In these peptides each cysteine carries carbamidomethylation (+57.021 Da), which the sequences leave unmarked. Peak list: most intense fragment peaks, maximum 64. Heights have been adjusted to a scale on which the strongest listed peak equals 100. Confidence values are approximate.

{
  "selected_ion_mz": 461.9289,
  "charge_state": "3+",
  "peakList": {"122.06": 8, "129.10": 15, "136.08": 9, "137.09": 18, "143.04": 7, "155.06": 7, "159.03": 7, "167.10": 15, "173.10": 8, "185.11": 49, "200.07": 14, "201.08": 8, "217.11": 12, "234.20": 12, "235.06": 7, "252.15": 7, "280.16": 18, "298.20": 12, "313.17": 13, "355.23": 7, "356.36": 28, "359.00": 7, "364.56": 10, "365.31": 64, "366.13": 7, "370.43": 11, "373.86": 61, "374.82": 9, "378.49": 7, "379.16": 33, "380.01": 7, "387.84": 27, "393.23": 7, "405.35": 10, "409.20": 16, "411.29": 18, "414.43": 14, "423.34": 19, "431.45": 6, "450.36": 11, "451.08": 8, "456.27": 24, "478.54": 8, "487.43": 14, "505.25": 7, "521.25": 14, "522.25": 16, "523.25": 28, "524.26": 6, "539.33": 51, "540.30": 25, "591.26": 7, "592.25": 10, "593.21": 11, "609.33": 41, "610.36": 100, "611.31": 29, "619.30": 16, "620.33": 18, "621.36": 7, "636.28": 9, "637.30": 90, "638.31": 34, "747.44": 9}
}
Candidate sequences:
#1 R[+10.0083]LENNHAQLLR[+10.0083] - near certain
PTMs: a heavy SILAC label on R1 and a heavy SILAC label on R11
Calculated monoisotopic mass: 1382.7646 Da
Precursor error: +0.2 ppm
Cleavages seen: 10 of 10
Source protein: Caveolae-associated protein 2 (CAVIN2, O95810)
Residues: 141-151
Neutral mass: 1382.765 Da
Order taken from the database: none
Fragment ions:
* 167.10 = y1-H2O
* 185.11 = y1
* 252.15 = a2
* 280.16 = b2
* 298.20 = y2
* 387.84 = b6++
* 393.23 = y3-H2O
* 409.20 = b3
* 411.29 = y3
* 423.34 = b7++
* 431.45 = y7++
* 487.43 = b8++
* 505.25 = b4-H2O
* 523.25 = b4
* 524.26 = b4 iso1
* 539.33 = y4
* 591.26 = b10-H2O++
* 609.33 = y10++
* 610.36 = y5
* 611.31 = y5 iso1
* 619.30 = b5-H2O
* 637.30 = b5
* 638.31 = b5 iso1
* 747.44 = y6

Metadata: Sample: Homo sapiens. Spectra were acquired on Orbitrap Fusion. MS2 resolution: low (0.5 m/z tolerance).